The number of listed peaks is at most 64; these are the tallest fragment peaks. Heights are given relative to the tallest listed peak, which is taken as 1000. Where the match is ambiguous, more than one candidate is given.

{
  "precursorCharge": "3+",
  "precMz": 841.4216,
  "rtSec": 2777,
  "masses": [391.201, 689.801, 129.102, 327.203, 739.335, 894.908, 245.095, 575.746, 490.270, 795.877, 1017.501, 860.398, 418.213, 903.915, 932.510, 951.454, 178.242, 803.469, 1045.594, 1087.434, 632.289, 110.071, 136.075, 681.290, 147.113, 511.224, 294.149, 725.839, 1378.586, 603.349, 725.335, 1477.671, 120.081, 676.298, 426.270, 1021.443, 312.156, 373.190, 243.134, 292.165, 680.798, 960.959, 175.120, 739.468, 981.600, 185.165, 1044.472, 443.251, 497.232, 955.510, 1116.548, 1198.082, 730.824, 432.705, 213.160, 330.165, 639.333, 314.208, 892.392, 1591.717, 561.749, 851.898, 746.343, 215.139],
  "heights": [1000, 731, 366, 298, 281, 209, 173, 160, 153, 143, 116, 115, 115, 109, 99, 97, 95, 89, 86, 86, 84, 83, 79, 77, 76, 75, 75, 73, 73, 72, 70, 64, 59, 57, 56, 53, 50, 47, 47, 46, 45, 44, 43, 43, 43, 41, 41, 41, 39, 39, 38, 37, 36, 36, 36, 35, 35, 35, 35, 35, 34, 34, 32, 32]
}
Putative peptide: unassigned

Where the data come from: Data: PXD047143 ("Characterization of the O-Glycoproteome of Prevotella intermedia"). The sample derives from Prevotella intermedia ATCC 25611 = DSM 20706. Sample details: strain: ATCC 25611. The protease used was trypsin. The instrument in this experiment was Orbitrap Fusion Lumos; ions were fragmented by HCD.